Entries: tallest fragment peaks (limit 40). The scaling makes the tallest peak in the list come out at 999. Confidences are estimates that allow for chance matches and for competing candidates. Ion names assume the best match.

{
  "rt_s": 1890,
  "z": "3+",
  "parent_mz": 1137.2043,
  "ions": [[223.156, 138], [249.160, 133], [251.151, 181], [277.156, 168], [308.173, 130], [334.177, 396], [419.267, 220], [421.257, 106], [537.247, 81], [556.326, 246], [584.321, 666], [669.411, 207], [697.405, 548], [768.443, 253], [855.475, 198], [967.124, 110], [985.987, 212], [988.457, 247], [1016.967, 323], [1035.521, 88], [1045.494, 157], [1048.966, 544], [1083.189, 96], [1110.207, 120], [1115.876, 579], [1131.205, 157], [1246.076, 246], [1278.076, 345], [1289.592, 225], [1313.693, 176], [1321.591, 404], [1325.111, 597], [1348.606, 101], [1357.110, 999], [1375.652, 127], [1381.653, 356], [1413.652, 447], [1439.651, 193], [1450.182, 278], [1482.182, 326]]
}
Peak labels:
- y5, 537.247
- y12, 1439.651
- y18²⁺, 1048.966
- y22²⁺, 1278.076
- y23²⁺, 1321.591
- y24²⁺, 1357.110
- y25²⁺, 1413.652
- y26²⁺, 1482.182
- b2, 277.156
- b3, 334.177
- b5, 584.321
- b6, 697.405
- b7, 768.443
- b8, 855.475
- b12, 1313.693
- b18²⁺, 985.987
- b19²⁺, 1035.521
- y12-CH4SO, 1375.652
- y18-CH4SO²⁺, 1016.967
- y22-CH4SO²⁺, 1246.076
- y23-CH4SO²⁺, 1289.592
- y24-CH4SO²⁺, 1325.111
- y24-NH3²⁺, 1348.606
- y25-CH4SO²⁺, 1381.653
- y26-CH4SO²⁺, 1450.182
- a2, 249.160
- a5, 556.326
- a6, 669.411
- parent-CH4SO³⁺, 1115.876
- parent-H2O³⁺, 1131.205
- int(IH-CO), 223.156
- int(IH), 251.151
- int(GIH), 308.173
- int(LGIH), 421.257
Putative peptide: YLGIHIASPVFDGAREEDVW[+15.9949]ETLEEAGM[+15.9949]SR, doubtful, 35%
Precursor neutral mass: 3408.591 Da

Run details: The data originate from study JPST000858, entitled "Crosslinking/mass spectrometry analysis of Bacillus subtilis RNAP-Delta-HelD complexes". Crosslinking mass spectrometry was used to probe how binding of the delta subunit and HelD reshapes Bacillus subtilis RNA polymerase. RNAP purified from a helD/rpoE deletion strain was assembled alone, with delta, with HelD, or with both. Each complex was crosslinked with sulfo-SDA and analysed unfractionated and as size-exclusion fractions enriched for crosslinked peptides. Sulfo-SDA photo-crosslinking, SDS-PAGE band excision, in-gel digestion, StageTip desalting; 10% injected directly, 90% SEC-fractionated (Superdex Peptide); C18 nanoLC, Orbitrap Fusion Lumos DDA, HCD, charge 3-7+. Sample conditions: organism: Bacillus subtilis; material: purified RNA polymerase complex; genotype: RNAP from helD and rpoE (delta) deletion strain; treatment: delta added; extract: SEC-enriched crosslinked peptides; fraction: SEC fraction 5. The digesting enzyme was trypsin. Spectra were acquired on Orbitrap Fusion Lumos.